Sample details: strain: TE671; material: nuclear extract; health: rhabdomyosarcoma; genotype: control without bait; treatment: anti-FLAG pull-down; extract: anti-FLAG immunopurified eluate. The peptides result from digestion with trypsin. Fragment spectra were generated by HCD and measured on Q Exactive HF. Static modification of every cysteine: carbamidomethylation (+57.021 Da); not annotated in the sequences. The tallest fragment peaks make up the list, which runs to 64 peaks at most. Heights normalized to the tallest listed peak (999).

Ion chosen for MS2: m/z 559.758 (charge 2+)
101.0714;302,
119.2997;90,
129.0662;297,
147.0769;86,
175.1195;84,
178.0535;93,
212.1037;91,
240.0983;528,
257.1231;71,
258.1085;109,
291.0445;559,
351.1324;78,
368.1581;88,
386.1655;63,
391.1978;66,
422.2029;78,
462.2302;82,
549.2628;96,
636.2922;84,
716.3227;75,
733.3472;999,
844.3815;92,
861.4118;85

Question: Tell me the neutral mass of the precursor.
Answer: The expression (m/z − 1.00728) × 2 evaluates to 1117.501 Da.

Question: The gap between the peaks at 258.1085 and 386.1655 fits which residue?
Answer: gap=128.0570; residue=glutamine (Q); residue mass=128.0586

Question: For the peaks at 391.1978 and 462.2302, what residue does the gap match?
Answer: The spacing of 71.0324 matches alanine (A), whose residue mass is 71.0371.

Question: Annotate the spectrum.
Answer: 175.12 [y1 +R]; 391.20 [y3 +SE]; 462.23 [y4 +A]; 549.26 [y5 +S]; 636.29 [y6 +S]; 733.35 [y7 +P]; 861.41 [y8 +Q]; 258.11 [b2 +EQ]; 386.17 [b3 +Q]; 716.32 [y7-NH3]; 844.38 [y8-NH3]; 422.20 [y8-H2O++]; 240.10 [b2-H2O]; 368.16 [b3-H2O]; 257.12 [int. QQ]; 101.07 [imm Q]

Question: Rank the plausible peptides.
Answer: EQQPSSASER (99%)

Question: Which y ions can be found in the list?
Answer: y1, y3, y4, y5, y6, y7 and y8.

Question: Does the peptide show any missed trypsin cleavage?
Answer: There are none.

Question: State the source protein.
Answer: Nucleoprotein TPR (TPR, P12270), residues 2056 to 2065.